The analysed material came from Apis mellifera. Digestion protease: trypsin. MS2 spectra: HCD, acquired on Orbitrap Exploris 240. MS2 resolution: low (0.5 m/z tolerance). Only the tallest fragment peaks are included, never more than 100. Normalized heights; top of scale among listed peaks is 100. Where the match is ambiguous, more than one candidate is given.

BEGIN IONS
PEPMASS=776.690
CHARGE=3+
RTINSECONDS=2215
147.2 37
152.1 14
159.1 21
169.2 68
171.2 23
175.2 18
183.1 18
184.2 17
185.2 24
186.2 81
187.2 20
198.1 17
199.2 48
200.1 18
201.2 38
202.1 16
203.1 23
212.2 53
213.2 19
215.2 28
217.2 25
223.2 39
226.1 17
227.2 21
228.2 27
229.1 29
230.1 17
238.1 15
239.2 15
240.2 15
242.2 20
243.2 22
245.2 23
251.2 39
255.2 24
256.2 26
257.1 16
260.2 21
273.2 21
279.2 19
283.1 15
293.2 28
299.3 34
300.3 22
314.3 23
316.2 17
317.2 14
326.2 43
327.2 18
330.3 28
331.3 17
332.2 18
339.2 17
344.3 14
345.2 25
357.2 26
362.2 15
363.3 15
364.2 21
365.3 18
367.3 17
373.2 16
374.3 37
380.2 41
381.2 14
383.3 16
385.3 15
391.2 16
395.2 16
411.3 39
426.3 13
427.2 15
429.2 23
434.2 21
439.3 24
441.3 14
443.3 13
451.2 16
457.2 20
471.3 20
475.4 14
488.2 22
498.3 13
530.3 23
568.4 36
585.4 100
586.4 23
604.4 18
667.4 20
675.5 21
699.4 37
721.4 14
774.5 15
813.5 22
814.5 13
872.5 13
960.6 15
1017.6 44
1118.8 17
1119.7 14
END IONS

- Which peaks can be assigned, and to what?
  147.2 [y1 +K], 260.2 [y2 +I], 374.3 [y3 +N], 585.4 [y5 +PN], 699.4 [y6 +N], 813.5 [y7 +N], 960.6 [y8 +F], 1017.6 [y9 +G], 186.2 [b2 +GQ], 273.2 [b3 +S], 872.5 [b16++], 242.2 [y2-H2O], 357.2 [y3-NH3], 471.3 [y4-NH3], 568.4 [y5-NH3], 255.2 [b3-H2O], 256.2 [b3-NH3], 245.2 [a3], 586.4 [y5 iso1], 814.5 [y7 iso1]

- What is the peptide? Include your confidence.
  - GQSYEAMLENSTGFNNPNNIK, almost certain

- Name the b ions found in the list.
  b2, b3 and b16.

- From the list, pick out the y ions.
  y1, y2, y3, y5, y6, y7, y8 and y9.

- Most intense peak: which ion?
  The identity of the m/z 585.4 peak is y5: the last 5 residues (PNNIK), charge 1+.

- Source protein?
  Tetratricopeptide repeat protein 14 homolog isoform X1 (LOC726093, A0A7M7IQK5), residues 241 to 261.